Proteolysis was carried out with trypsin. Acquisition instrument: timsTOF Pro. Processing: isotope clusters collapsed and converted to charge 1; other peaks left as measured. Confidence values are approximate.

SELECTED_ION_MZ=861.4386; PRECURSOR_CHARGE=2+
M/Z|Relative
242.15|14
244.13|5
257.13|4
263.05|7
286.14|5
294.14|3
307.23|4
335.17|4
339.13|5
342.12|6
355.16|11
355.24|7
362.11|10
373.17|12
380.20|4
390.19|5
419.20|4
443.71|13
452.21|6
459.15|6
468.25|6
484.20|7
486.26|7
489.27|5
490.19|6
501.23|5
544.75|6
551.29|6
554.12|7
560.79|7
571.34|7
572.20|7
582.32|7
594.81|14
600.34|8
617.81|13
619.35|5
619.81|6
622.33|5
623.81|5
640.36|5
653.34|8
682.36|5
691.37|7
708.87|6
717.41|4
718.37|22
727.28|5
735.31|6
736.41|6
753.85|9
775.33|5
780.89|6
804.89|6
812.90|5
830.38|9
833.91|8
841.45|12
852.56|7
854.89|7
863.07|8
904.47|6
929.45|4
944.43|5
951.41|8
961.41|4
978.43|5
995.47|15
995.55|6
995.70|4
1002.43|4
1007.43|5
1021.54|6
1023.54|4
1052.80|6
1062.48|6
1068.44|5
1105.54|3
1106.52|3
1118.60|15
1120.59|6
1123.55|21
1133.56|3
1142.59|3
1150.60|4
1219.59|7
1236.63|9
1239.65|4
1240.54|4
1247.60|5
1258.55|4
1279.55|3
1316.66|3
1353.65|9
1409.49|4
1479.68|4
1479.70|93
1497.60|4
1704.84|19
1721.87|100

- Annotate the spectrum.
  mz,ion
718.37,y6
995.47,y8
1123.55,y9
1236.63,y10
244.13,b2
373.17,b3
486.26,b4
841.45,b7
623.81,b10^2
1105.54,y9-H2O
1106.52,y9-NH3
1219.59,y10-NH3
355.16,b3-H2O
468.25,b4-H2O
582.32,b5-NH3
1721.87,parent

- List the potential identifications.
  DKEILQNYNQSLEK 99%

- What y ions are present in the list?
  y6, y8, y9 and y10.

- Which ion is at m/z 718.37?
  The ion y6 gives the peak at m/z 718.37; it corresponds to the last 6 residues (NQSLEK), charge 1+.

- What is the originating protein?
  Superkiller complex protein 3 (Skic3, F8VPK0), residues 1312 to 1325.

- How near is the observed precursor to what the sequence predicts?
  Error -0.3 ppm vs. calculated m/z 861.4389.